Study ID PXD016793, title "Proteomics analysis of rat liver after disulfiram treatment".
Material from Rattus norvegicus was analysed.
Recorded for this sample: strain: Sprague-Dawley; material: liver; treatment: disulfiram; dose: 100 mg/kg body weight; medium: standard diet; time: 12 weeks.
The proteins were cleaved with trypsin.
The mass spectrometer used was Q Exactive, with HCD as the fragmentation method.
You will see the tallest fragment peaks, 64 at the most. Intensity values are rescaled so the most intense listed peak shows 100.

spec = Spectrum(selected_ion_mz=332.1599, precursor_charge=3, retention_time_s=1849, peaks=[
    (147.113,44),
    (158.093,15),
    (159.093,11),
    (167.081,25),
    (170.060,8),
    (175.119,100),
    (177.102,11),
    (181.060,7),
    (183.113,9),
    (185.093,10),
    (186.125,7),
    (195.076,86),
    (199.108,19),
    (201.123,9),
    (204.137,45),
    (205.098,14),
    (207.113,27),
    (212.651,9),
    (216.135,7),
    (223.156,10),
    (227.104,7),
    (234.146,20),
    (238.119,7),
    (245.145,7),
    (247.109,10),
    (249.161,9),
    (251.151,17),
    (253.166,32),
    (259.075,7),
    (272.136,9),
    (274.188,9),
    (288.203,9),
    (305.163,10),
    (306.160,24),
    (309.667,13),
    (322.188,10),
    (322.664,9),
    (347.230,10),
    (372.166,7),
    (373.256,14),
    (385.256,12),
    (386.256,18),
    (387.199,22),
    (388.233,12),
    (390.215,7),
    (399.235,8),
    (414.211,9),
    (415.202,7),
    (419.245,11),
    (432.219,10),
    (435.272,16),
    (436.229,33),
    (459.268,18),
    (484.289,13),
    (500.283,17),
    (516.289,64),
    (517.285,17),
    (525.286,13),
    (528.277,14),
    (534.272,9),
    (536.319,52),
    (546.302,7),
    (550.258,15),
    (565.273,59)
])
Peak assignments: 147.113: y1 +K, 234.146: y2 +S, 347.230: y3 +L, 484.289: y4 +H, 216.135: y2-H2O, 259.075: b2-H2O, 372.166: b6-H2O^2
Candidate sequences: {"EM(+15.99)AYHLSK": 0.90}
Chemical formula: C43H67N11O14S; Matched intensity: 9%; Precursor neutral mass: 993.458 Da